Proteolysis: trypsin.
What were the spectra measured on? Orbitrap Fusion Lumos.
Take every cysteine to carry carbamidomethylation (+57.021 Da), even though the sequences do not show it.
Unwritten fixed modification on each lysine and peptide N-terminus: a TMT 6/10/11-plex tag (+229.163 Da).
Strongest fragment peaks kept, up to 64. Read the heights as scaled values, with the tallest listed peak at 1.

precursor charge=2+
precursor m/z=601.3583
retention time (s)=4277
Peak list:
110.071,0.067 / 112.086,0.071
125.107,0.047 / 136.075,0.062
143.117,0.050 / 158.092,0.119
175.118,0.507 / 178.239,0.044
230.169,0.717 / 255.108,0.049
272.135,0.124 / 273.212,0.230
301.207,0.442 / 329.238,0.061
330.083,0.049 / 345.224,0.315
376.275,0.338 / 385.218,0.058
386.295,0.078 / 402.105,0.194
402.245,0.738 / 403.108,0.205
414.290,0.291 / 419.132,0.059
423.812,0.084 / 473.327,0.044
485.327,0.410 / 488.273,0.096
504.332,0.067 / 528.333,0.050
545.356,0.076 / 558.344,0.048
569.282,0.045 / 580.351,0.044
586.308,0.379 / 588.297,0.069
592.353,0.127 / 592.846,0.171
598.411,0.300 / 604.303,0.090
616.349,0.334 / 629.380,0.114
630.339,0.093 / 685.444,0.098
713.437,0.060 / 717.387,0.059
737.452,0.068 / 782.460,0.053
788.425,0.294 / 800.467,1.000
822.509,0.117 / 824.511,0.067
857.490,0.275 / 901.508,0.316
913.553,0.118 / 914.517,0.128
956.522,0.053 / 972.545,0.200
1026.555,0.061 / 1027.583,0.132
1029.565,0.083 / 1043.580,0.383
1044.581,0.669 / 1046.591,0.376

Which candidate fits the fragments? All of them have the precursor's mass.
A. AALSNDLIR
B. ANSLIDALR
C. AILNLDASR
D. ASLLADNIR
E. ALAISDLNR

ALAISDLNR, labeled E.

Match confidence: very high, 99%
Identified fragments: R-NH3 immonium 112.09, y1-NH3 158.09, y1 175.12, intact tag 230.17, y2-NH3 272.14, a1 273.21, b1 301.21, y3-NH3 385.22, a2 386.30, y3 402.25, b2 414.29, b3 485.33, parent-H2O++ 592.35, parent-NH3++ 592.85, b4 598.41, y5 604.30, b5 685.44, y6 717.39, b6-H2O 782.46, y7 788.43, b6 800.47, y8 901.51, b7 913.55